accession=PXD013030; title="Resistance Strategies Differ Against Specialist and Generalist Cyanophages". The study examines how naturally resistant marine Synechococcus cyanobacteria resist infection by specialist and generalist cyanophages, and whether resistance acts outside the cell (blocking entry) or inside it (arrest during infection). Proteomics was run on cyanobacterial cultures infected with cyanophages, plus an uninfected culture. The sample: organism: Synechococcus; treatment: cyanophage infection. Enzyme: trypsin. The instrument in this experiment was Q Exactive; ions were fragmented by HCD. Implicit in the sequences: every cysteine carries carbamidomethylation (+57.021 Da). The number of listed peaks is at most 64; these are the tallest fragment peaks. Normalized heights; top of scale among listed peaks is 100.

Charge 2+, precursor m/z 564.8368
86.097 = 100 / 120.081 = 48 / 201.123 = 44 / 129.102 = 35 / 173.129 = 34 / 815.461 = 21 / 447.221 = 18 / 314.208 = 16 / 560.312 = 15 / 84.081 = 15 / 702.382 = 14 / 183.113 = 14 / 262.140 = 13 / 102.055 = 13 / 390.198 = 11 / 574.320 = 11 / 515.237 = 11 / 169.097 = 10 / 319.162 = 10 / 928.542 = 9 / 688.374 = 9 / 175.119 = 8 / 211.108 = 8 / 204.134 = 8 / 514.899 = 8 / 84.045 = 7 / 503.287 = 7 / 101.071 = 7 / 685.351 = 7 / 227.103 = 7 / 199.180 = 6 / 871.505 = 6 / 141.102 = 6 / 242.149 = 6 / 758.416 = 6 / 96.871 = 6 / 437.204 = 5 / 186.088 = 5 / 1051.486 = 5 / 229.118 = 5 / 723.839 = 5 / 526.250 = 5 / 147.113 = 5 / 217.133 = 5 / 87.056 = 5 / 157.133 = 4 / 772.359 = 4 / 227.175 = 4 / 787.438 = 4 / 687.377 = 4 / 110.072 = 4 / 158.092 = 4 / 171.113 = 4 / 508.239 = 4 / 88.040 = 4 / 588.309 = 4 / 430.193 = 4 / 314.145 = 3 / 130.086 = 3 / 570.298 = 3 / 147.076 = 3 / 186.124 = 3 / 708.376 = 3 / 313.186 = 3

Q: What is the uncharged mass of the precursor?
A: 1127.659 Da, which is the difference m/z − 1.00728 multiplied by 2.

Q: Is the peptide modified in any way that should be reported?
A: Yes, modified as follows: deamidation on N9.

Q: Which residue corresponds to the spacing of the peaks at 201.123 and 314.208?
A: The observed gap, 113.085, agrees with the residue mass of leucine or isoleucine (L/I), 113.084.

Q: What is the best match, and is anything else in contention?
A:
#1 SLILQAIAN[+0.9840]GK | 99%

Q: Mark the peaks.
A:
84.045: imm Q-NH3
84.081: imm K-NH3
86.097: imm L/I
101.071: imm Q
129.102: y1-H2O
130.086: y1-NH3
147.113: y1
173.129: a2
183.113: b2-H2O
186.124: y2-H2O
199.180: LI-CO internal
201.123: b2
204.134: y2
227.175: LI internal
242.149: LQ internal
313.186: LQA internal
314.208: b3
319.162: y3
390.198: y4
503.287: y5
574.320: y6
685.351: y7-NH3
702.382: y7
815.461: y8
928.542: y9

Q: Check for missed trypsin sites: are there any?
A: No missed sites.